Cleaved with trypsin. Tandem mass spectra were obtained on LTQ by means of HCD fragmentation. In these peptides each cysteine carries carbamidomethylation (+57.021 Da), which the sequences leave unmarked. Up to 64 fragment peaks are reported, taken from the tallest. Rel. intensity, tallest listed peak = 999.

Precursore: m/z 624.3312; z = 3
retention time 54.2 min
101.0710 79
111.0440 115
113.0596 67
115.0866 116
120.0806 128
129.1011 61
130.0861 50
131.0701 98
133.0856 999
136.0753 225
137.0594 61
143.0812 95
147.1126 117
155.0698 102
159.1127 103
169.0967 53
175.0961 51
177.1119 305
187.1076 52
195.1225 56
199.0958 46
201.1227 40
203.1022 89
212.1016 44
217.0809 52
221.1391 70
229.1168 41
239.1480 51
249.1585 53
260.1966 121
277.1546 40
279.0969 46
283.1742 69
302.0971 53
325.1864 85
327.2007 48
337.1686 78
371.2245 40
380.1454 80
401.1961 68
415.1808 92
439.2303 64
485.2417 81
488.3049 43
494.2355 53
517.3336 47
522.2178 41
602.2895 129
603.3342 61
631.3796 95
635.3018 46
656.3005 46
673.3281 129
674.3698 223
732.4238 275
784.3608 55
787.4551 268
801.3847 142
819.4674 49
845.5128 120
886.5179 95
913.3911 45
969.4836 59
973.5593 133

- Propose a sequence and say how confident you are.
  AASEYLYDILTNASVIK
Reliability: almost certain

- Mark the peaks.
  {"y1+": 147.1126, "y2+": 260.1966, "y5+": 517.3336, "y6+": 631.3796, "y7+": 732.4238, "y8+": 845.5128, "b2+": 143.0812, "b5+": 522.2178, "b6+": 635.3018, "b8+": 913.3911, "y1-H2O+": 129.1011, "y1-NH3+": 130.0861, "b3-H2O+": 212.1016, "a2+": 115.0866, "int. SEY": 380.1454, "imm. Y": 136.0753}
Probably co-isolated: NPLNYAQVSVLADDILK [z=3] - b3+ 325.1864, b4+ 439.2303, y4+ 488.3049, b5+ 602.2895, y5+ 603.3342, b6+ 673.3281, y6+ 674.3698, y7+ 787.4551, b7+ 801.3847, y8+ 886.5179, y9+ 973.5593